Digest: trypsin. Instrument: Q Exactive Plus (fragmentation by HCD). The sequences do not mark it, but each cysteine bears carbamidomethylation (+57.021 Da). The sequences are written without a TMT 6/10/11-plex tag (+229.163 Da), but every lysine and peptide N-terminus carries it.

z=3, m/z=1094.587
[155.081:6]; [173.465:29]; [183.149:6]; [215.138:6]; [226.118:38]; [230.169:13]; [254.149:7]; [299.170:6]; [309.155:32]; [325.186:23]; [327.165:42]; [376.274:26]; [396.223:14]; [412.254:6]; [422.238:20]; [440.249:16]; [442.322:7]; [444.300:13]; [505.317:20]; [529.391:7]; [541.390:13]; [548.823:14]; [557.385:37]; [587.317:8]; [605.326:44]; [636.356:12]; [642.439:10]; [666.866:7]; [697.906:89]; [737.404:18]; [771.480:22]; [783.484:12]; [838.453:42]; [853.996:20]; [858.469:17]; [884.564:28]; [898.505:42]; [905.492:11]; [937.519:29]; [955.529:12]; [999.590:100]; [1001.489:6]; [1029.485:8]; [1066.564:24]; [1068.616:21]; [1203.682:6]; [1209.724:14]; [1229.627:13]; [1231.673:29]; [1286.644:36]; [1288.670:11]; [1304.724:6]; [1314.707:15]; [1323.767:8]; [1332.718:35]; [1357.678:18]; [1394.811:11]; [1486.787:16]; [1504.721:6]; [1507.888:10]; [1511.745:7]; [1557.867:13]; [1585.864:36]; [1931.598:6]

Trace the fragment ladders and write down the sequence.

The precursor at m/z 1094.587 with charge 3+ has a neutral mass of 3280.739 Da.

y ions: C-terminus first, starting mass water plus a proton (19.018):
y1 376.274: +357.256 = K(+229.16)
y2 505.317: +129.043 = E
y3 636.356: +131.039 = M
y4 737.404: +101.048 = T
y5 838.453: +101.049 = T
y6 937.519: +99.066 = V
y7 1066.564: +129.045 = E
y8 1229.627: +163.063 = Y
y9 1286.644: +57.017 = G
y10 1357.678: +71.034 = A
y11 1504.721: +147.043 = M(+15.99)
From the final y ion to the full peptide (MH+): 1777.03 = an unresolved gap

From a start of one proton (1.007), the b ions read from the N-terminal end:
b2 442.322: +441.315 = a mass that would fit L/I + V, after taking off the terminal +229.16
b3 541.390: +99.068 = V
b4 642.439: +101.049 = T
b5 771.480: +129.041 = E
b6 884.564: +113.084 = L/I
b7 999.590: +115.026 = D
b9 1209.724: +210.134 = a mass that would fit L/I + P
b10 1323.767: +114.043 = N
b11 1394.811: +71.044 = A
b12 1507.888: +113.077 = L/I

Between the cleavages of b 1507.888 and y 1504.721, by the precursor mass: 270.14 = a mass that would fit N + R

What the steps support is {441.315}VTELD{210.134}NAL{270.14}M(+15.99)AGYEVTTMEK; they leave the rest open. I and L are not distinguished.

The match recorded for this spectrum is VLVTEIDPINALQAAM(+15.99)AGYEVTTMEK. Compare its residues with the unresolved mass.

441.315 Da is (+229.16)-VL, whose residues add up to 441.315.
210.134 Da is PI, whose residues add up to 210.137.
270.14 Da is QAA, whose residues add up to 270.133.
The whole peptide comes to 3280.734 Da, against 3280.739 measured.

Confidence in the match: confident, 99%
Peak labels:
m/z 230.17: tag ion
m/z 299.17: internal INA
m/z 325.19: internal PIN
m/z 376.27: y1
m/z 396.22: internal PINA
m/z 412.25: internal INAL
m/z 442.32: b2
m/z 505.32: y2
m/z 541.39: b3
m/z 636.36: y3
m/z 642.44: b4
m/z 737.40: y4
m/z 771.48: b5
m/z 838.45: y5
m/z 884.56: b6
m/z 937.52: y6
m/z 999.59: b7
m/z 1066.56: y7
m/z 1209.72: b9
m/z 1229.63: y8
m/z 1286.64: y9
m/z 1323.77: b10
m/z 1357.68: y10
m/z 1394.81: b11
m/z 1504.72: y11
m/z 1507.89: b12